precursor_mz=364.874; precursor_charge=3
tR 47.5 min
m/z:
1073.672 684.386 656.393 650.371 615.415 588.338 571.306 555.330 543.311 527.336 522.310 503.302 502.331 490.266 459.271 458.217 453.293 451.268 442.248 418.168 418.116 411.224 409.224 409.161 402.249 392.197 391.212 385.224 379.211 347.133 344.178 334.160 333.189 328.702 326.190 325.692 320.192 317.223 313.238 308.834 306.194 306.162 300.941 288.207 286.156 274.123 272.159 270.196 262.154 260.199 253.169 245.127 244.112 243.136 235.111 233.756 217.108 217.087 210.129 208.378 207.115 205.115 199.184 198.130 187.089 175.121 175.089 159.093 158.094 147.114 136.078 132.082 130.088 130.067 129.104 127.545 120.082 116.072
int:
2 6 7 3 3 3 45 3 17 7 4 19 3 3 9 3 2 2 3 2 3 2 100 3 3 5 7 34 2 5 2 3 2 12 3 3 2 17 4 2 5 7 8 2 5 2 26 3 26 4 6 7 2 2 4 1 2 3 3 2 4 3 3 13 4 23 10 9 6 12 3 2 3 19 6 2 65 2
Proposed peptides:
#1 LRDWIFSR (medium)
#2 LRDWLFSR (very low)
Fragment assignments, taking the likeliest candidate:
imm F	120.082
y1-NH3	158.094
imm W	159.093
y1	175.121
y3^2	205.115
int FS-CO	207.115
int FS	235.111
y2-NH3	245.127
b2-NH3	253.169
y2	262.154
b2	270.196
b4^2	286.156
b3	385.224
y3-H2O	391.212
y3-NH3	392.197
y3	409.224
int RDW	458.217
y7^2	490.266
y4	522.310
a4	543.311
b4	571.306
a5	656.393
b5	684.386

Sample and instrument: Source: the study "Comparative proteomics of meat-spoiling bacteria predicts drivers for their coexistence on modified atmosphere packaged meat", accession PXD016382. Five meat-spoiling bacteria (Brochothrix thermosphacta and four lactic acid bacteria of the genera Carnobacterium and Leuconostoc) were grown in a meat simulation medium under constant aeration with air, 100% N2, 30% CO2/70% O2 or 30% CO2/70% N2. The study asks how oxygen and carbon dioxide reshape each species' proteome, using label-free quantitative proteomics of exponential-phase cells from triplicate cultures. Recorded for this sample: material: bacterial cells; medium: meat simulation medium; time: exponential growth phase. Digestion enzyme: trypsin. Setup: Q Exactive HF-X, HCD.